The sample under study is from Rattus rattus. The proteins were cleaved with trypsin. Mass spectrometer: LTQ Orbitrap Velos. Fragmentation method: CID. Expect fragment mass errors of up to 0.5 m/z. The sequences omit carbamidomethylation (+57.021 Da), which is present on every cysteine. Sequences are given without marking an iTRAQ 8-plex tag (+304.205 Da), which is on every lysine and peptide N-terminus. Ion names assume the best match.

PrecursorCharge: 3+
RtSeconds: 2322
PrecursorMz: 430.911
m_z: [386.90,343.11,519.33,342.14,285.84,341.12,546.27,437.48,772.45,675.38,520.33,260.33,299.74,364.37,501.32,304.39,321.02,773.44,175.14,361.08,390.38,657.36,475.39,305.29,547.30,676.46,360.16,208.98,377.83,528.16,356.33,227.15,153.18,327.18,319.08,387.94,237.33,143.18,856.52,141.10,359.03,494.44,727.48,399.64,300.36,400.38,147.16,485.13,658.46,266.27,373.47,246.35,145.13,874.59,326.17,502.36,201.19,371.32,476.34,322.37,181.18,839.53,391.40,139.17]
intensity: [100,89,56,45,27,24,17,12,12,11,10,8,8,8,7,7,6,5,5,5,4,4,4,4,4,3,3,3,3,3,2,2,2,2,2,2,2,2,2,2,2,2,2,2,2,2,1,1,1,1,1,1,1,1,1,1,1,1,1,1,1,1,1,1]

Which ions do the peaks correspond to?
386.90 is y6^2, 519.33 is b2, 546.27 is y4, 437.48 is y7^2, 772.45 is y6, 675.38 is y5, 520.33 is b2 isotope, 260.33 is b2^2, 364.37 is b4-H2O^2, 501.32 is b2-H2O, 773.44 is y6 isotope, 175.14 is y1, 390.38 is a1, 657.36 is y5-H2O, 547.30 is y4 isotope, 676.46 is y5 isotope, 377.83 is y6-H2O^2, 658.46 is y5-H2O isotope, 502.36 is b2-H2O isotope

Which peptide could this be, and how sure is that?
LTPEEIER [0.99]

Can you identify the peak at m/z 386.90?
The identity of the m/z 386.90 peak is y6^2: the last 6 residues (PEEIER), charge 2+.